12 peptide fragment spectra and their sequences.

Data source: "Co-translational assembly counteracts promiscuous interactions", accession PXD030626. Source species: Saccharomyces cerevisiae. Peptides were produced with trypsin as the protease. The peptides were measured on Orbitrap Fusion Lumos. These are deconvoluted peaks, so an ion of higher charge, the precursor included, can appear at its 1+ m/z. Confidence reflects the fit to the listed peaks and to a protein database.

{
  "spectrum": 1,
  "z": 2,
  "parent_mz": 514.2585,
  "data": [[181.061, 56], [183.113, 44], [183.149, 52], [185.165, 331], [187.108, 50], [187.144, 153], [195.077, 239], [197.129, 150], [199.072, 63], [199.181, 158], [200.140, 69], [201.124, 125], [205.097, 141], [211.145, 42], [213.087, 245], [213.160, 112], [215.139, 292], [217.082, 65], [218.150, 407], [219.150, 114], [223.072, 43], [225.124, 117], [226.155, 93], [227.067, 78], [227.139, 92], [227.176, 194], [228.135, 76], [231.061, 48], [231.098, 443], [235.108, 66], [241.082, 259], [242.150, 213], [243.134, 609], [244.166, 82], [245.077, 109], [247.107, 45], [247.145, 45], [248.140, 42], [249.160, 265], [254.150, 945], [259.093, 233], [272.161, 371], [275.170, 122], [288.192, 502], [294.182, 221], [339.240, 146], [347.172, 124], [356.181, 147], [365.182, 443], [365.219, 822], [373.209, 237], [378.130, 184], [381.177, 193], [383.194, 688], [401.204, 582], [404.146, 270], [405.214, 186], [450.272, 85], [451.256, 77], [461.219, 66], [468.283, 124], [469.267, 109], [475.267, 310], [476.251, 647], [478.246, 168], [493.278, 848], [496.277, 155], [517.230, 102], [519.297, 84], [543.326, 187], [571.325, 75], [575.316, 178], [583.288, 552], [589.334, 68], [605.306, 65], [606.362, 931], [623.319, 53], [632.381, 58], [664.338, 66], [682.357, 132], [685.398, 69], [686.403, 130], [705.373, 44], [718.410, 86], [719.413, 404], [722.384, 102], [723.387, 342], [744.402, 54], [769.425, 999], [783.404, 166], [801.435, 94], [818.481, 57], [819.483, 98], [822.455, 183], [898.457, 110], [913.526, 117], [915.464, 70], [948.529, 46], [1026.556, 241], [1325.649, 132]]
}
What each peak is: y2+ at 218.150, y3+ at 365.219, y4+ at 493.278, y4++ at 247.145, y5+ at 606.362, y6+ at 769.425, b2+ at 259.093, y2-H2O+ at 200.140, y2-NH3+ at 201.124, y4-H2O+ at 475.267, y4-NH3+ at 476.251, y5-NH3+ at 589.334, b2-H2O+ at 241.082, b3-H2O+ at 404.146, b4-H2O+ at 517.230, a2+ at 231.098, int QFA at 347.172, int YLQ at 405.214, y2+ 13C at 219.150
Assignment: EEYLQFAK (0.99)
Bonds covered: 5 of 7
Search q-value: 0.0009

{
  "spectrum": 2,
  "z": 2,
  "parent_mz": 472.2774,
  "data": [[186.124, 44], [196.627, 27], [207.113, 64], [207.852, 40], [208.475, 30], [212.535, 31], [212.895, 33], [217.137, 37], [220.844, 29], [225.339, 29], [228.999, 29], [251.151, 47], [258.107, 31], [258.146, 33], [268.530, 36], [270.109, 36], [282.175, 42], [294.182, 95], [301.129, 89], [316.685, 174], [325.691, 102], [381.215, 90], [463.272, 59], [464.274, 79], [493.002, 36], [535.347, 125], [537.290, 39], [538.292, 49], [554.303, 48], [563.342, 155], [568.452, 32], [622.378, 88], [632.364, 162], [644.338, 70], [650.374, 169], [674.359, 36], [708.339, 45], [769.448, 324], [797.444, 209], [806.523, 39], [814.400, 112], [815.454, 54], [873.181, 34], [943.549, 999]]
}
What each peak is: y2+ at 294.182, y3+ at 381.215, y6+ at 674.359, b4+ at 464.274, b5+ at 563.342, b5++ at 282.175, b6+ at 650.374, b6++ at 325.691, b7+ at 797.444, b6-H2O+ at 632.364, b6-H2O++ at 316.685, a5+ at 535.347, a6+ at 622.378, a7+ at 769.448, p-H2O++ at 463.272, p+ at 943.549, int LH at 251.151
Assignment: RLHGVSFK (0.99)
Bonds covered: 5 of 7
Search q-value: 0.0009

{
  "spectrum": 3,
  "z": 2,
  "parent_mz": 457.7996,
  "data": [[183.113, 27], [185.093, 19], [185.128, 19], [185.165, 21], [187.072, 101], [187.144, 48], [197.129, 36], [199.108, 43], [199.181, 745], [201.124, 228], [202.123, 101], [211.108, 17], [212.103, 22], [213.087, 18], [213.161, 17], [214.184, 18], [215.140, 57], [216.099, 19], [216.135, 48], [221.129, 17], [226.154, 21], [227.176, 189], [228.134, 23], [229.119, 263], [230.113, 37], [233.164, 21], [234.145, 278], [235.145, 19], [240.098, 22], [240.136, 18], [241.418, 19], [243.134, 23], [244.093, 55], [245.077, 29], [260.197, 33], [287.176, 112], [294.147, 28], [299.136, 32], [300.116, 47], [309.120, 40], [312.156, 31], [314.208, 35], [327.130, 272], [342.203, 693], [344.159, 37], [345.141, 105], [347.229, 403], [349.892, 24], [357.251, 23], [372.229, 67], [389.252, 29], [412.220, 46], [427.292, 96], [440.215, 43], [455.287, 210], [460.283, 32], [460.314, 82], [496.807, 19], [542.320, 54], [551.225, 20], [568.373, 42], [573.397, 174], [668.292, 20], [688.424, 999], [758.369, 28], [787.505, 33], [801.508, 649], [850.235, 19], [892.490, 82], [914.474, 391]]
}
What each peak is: y2+ at 234.145, y3+ at 347.229, y4+ at 460.314, y5+ at 573.397, y6+ at 688.424, y7+ at 801.508, b2+ at 227.176, b3+ at 342.203, b4+ at 455.287, b5+ at 568.373, y2-H2O+ at 216.135, a2+ at 199.181, a3+ at 314.208, a4+ at 427.292, int IS-H2O at 183.113, int IS at 201.124, int LD at 229.119, y2+ 13C at 235.145
Assignment: ILDLIISK (0.99)
Bonds covered: 6 of 7
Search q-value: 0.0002

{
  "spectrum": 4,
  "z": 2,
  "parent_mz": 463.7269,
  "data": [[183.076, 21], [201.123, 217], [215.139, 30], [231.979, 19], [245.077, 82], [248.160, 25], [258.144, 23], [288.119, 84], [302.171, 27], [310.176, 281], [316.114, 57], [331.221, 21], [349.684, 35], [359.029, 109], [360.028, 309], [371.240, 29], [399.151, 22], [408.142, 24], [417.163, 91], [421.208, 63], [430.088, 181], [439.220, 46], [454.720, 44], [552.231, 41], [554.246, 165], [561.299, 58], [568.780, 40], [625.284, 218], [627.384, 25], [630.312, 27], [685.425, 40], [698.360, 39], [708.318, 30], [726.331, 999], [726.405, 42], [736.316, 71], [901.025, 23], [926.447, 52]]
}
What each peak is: y2+ at 310.176, y3+ at 439.220, y4+ at 554.246, y5+ at 625.284, y6+ at 726.331, b2+ at 201.123, b3+ at 302.171, y3-H2O+ at 421.208, y6-H2O+ at 708.318, p-H2O++ at 454.720, p+ at 926.447, int LT at 215.139, int DE at 245.077, int TAD at 288.119, int ADE at 316.114, int DEY at 408.142, int TADE at 417.163
Assignment: SLTADEYK (0.99)
Bonds covered: 5 of 7
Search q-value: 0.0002

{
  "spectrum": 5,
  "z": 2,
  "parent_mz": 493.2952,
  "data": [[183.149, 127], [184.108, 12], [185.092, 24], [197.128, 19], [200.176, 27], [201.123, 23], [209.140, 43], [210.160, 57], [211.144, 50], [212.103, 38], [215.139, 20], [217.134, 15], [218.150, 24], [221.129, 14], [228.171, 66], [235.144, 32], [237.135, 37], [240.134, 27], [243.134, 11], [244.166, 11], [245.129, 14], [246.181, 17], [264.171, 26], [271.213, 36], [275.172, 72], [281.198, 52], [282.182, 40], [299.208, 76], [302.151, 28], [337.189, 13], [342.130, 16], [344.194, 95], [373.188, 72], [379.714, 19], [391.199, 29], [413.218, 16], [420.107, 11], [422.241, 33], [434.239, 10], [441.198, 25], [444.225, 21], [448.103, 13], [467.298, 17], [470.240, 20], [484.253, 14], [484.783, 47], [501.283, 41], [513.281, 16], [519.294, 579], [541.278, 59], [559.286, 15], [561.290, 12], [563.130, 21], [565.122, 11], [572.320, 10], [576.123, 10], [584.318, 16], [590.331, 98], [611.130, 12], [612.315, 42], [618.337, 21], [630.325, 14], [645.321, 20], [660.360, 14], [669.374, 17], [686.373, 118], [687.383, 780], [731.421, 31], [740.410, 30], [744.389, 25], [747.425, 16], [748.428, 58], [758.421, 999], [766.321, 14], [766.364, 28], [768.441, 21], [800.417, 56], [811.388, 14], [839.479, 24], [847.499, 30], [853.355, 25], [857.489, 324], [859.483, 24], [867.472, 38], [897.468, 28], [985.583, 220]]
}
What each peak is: y2+ at 218.150, y3+ at 275.172, y4+ at 422.241, y5+ at 519.294, y6+ at 590.331, y7+ at 687.383, y7++ at 344.194, y8+ at 758.421, y8++ at 379.714, y9+ at 857.489, b2+ at 228.171, b3+ at 299.208, b5+ at 467.298, b8+ at 768.441, b9+ at 839.479, y2-NH3+ at 201.123, b2-H2O+ at 210.160, b2-NH3+ at 211.144, b3-H2O+ at 281.198, b3-NH3+ at 282.182, a2+ at 200.176, a3+ at 271.213, p-NH3++ at 484.783, p+ at 985.583, int PF-CO at 217.134, int APA at 240.134, int PF at 245.129, int PFG at 302.151, int APAP at 337.189, int APFG at 373.188, int PAPF at 413.218, int PAPFG at 470.240, int PAPFGA at 541.278
Assignment: KVAPAPFGAK (0.99)
Bonds covered: 9 of 9
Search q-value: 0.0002

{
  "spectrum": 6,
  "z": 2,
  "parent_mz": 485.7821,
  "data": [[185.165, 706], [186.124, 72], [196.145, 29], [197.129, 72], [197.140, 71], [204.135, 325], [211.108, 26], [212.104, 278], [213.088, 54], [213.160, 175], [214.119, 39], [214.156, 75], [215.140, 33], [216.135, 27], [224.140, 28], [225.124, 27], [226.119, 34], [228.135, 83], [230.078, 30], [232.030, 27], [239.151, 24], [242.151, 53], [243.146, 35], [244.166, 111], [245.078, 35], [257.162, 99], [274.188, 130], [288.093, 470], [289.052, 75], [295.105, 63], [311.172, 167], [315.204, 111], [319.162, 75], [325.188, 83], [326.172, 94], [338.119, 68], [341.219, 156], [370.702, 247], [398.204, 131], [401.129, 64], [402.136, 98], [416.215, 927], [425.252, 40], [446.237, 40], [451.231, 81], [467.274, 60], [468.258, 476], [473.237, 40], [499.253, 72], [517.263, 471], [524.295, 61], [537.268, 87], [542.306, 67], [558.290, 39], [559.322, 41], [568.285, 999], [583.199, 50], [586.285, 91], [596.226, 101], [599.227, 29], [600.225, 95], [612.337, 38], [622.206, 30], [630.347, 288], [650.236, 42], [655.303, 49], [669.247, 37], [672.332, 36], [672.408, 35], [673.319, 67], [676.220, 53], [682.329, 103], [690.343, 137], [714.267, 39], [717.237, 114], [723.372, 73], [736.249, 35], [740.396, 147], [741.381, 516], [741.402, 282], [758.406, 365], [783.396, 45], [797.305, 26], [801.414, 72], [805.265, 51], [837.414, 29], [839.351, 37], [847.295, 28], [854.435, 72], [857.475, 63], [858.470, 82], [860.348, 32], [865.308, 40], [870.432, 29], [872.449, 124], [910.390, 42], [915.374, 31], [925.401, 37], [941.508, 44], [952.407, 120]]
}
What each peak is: y2+ at 204.135, y3+ at 319.162, y4+ at 416.215, y5+ at 517.263, y6+ at 630.347, y7+ at 758.406, y8+ at 857.475, b2+ at 213.160, b3+ at 341.219, y2-H2O+ at 186.124, y4-H2O+ at 398.204, y5-H2O+ at 499.253, y6-H2O+ at 612.337, y7-H2O+ at 740.396, y7-NH3+ at 741.381, y7-H2O++ at 370.702, a2+ at 185.165
Assignment: LVQITPDGK (0.99)
Bonds covered: 7 of 8
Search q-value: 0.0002

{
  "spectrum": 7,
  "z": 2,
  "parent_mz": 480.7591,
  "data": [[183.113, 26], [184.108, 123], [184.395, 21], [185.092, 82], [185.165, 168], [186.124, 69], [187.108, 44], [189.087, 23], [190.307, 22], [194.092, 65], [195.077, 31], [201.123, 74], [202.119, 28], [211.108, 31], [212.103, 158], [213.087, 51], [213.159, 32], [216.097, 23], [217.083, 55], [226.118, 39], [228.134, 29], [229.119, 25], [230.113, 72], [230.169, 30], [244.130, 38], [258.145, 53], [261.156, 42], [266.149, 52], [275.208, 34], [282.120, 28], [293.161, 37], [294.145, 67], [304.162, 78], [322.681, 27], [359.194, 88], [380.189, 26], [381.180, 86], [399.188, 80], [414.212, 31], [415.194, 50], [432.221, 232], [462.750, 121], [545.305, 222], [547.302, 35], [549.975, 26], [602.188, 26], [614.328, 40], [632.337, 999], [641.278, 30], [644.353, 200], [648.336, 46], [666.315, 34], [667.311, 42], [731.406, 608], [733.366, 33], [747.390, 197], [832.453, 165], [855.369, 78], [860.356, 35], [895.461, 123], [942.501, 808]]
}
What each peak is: y2+ at 304.162, y3+ at 432.221, y4+ at 545.305, y5+ at 632.337, y6+ at 731.406, y7+ at 832.453, b2+ at 230.113, y3-H2O+ at 414.212, y3-NH3+ at 415.194, y5-H2O+ at 614.328, b2-H2O+ at 212.103, b2-NH3+ at 213.087, b4-NH3+ at 399.188, a2+ at 202.119, int TV-H2O at 183.113, int VS at 187.108, int TV at 201.123
Assignment: QTVSLQER (0.99)
Bonds covered: 6 of 7
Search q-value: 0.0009

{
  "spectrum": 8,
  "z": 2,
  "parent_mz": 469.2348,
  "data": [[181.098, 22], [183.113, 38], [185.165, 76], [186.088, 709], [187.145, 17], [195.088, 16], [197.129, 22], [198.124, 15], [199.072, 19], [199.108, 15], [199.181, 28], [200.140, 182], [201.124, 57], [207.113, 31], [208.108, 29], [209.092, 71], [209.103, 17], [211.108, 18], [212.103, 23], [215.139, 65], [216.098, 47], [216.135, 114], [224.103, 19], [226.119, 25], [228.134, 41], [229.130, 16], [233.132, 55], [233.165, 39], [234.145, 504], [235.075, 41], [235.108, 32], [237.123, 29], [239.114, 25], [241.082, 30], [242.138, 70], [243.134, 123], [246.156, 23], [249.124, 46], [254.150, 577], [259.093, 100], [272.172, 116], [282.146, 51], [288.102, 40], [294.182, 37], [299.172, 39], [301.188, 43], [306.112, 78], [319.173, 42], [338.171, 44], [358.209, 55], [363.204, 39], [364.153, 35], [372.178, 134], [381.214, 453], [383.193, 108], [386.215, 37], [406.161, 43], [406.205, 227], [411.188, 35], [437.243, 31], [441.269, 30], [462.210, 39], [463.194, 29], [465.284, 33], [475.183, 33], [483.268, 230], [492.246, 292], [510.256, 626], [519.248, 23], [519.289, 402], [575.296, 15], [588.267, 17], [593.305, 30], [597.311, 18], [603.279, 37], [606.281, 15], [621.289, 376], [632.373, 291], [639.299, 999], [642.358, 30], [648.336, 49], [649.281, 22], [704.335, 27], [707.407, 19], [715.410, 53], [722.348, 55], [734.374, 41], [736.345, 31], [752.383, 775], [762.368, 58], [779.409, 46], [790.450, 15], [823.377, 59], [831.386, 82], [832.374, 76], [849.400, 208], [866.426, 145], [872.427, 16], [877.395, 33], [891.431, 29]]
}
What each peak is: y2+ at 234.145, y3+ at 381.214, y4+ at 510.256, y5+ at 639.299, y6+ at 752.383, y7+ at 866.426, b2+ at 186.088, b3+ at 299.172, y2-H2O+ at 216.135, y3-H2O+ at 363.204, y4-H2O+ at 492.246, y5-H2O+ at 621.289, y6-H2O+ at 734.374, y7-NH3+ at 849.400, b3-NH3+ at 282.146, b4-NH3+ at 411.188, int NI-CO at 200.140, int FS-CO at 207.113, int IE-CO at 215.139, int NI at 228.134, int FS at 235.108, int EE-H2O at 241.082, int IE at 243.134, int EE at 259.093, int EFS at 364.153, int IEE at 372.178, int EEF at 406.161, int IEEF at 519.248
Assignment: ANIEEFSK (0.99)
Bonds covered: 6 of 7
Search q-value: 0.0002

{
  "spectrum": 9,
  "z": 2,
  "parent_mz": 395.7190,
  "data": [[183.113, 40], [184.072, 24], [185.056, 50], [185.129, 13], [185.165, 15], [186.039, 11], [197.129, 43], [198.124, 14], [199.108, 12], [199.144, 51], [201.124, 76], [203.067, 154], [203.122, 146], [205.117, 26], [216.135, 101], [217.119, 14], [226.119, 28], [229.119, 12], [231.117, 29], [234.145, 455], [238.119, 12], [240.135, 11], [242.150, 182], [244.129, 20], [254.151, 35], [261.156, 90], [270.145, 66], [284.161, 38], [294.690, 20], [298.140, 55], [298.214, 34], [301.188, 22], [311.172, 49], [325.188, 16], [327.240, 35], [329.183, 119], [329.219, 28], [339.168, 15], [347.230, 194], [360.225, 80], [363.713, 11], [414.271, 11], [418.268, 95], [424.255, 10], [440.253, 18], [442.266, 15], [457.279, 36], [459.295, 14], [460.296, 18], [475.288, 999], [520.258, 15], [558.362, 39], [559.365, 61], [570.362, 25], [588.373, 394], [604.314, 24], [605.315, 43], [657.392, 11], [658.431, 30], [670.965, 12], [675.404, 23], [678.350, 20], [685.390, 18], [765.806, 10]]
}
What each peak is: y2+ at 234.145, y3+ at 347.230, y4+ at 418.268, y5+ at 475.288, y6+ at 588.373, y6++ at 294.690, y7+ at 675.404, b2+ at 203.067, y2-H2O+ at 216.135, y2-NH3+ at 217.119, y3-H2O+ at 329.219, y4-NH3++ at 201.124, y5-H2O+ at 457.279, y6-H2O+ at 570.362, y7-H2O+ at 657.392, b2-H2O+ at 185.056, b3-H2O+ at 298.140, int AL at 185.129, int LGA at 242.150, int SLGA at 329.183
Assignment: DSLGALSK (0.95)
Bonds covered: 6 of 7
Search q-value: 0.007

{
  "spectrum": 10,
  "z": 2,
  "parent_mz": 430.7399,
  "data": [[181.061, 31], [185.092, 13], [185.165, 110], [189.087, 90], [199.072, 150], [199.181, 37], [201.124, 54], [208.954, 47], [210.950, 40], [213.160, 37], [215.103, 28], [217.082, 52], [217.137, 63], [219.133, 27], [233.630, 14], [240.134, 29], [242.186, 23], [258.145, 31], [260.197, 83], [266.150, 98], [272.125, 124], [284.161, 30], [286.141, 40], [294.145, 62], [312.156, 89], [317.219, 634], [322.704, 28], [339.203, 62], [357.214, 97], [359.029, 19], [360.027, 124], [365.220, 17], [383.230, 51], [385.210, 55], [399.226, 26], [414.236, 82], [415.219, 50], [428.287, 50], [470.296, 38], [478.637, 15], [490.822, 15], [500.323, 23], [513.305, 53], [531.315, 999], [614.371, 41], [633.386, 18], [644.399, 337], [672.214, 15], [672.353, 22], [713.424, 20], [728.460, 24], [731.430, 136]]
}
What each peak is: y2+ at 260.197, y3+ at 317.219, y5+ at 531.315, y6+ at 644.399, y6++ at 322.704, y7+ at 731.430, b2+ at 217.082, y2-H2O+ at 242.186, y4-H2O+ at 414.236, y4-NH3+ at 415.219, y5-H2O+ at 513.305, y7-H2O+ at 713.424, y7-H2O++ at 357.214, b2-H2O+ at 199.072, b3-H2O+ at 312.156, a2+ at 189.087, int LV-CO at 185.165, int SL at 201.124, int LV at 213.160, int VD at 215.103, int VDG at 272.125, int DGI at 286.141, int LVDG at 385.210
Assignment: ESLVDGIK (0.85)
Bonds covered: 5 of 7
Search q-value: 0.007

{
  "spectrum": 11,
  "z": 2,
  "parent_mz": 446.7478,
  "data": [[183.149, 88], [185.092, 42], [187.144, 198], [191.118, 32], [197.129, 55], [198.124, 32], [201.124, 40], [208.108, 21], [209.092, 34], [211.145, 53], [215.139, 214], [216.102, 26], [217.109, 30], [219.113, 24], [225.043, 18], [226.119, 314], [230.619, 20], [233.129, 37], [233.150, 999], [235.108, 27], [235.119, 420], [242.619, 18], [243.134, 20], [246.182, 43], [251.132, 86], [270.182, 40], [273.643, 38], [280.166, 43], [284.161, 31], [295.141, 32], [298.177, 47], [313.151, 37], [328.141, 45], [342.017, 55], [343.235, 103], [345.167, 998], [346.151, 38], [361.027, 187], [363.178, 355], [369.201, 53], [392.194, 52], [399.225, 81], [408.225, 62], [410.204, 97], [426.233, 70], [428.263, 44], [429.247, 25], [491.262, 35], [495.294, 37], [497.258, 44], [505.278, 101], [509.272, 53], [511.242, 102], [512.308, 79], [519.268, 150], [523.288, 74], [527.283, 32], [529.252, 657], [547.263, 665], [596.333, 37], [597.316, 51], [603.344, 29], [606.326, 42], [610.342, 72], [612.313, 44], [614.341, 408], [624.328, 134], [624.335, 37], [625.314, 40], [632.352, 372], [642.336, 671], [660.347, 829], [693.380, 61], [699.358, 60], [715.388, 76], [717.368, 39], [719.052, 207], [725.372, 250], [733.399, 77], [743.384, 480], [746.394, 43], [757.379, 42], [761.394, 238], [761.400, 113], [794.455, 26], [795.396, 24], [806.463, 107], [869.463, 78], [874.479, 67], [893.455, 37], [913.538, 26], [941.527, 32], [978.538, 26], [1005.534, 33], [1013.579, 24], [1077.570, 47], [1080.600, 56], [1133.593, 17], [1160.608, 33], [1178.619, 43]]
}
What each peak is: y2+ at 233.150, b2+ at 235.119, b3+ at 363.178, b4++ at 230.619, b5+ at 547.263, b6+ at 660.347, b7+ at 761.394, y2-H2O+ at 215.139, y5-H2O+ at 512.308, b2-H2O+ at 217.109, b3-H2O+ at 345.167, b3-NH3+ at 346.151, b5-H2O+ at 529.252, b6-H2O+ at 642.336, b7-H2O+ at 743.384, a5+ at 519.268, a6+ at 632.352, a7+ at 733.399, int PS at 185.092, int PQ-CO at 198.124, int SI at 201.124, int PQ at 226.119, int PSI-H2O at 280.166, int QPS-H2O at 295.141, int PSI at 298.177, int QPS at 313.151, int PSIT at 399.225, int PQPS at 410.204, int QPSI at 426.233, int PQPSI at 523.288, int PQPSIT at 624.335
Assignment: HPQPSITL (0.85)
Bonds covered: 6 of 7
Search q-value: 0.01

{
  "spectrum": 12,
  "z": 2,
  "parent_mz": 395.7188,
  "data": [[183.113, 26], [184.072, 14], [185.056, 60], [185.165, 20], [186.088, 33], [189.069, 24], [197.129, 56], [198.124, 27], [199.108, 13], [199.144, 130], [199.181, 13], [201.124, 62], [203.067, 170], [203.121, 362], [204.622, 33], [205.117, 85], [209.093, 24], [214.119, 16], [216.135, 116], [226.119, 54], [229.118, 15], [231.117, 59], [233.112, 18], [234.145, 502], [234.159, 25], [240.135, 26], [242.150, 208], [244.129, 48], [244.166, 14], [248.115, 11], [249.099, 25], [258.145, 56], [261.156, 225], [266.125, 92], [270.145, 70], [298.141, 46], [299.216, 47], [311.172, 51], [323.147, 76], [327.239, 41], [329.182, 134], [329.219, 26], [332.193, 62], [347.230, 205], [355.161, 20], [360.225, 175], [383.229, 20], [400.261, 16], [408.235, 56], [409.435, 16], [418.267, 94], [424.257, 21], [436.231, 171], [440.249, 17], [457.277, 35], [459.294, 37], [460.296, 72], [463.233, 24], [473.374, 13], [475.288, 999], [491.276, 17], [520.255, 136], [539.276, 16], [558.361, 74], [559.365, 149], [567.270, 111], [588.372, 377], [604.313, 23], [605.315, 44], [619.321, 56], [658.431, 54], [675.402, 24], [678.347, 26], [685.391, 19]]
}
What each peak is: y2+ at 234.145, y3+ at 347.230, y4+ at 418.267, y5+ at 475.288, y6+ at 588.372, y7+ at 675.402, b2+ at 203.067, y2-H2O+ at 216.135, y3-H2O+ at 329.219, y4-H2O+ at 400.261, y4-NH3++ at 201.124, y5-H2O+ at 457.277, b2-H2O+ at 185.056, b3-H2O+ at 298.141, b4-H2O+ at 355.161, int SLG-H2O at 240.135, int LGA at 242.150, int SLG at 258.145, int SLGA at 329.182
Assignment: DSLGALSK (0.95)
Bonds covered: 6 of 7
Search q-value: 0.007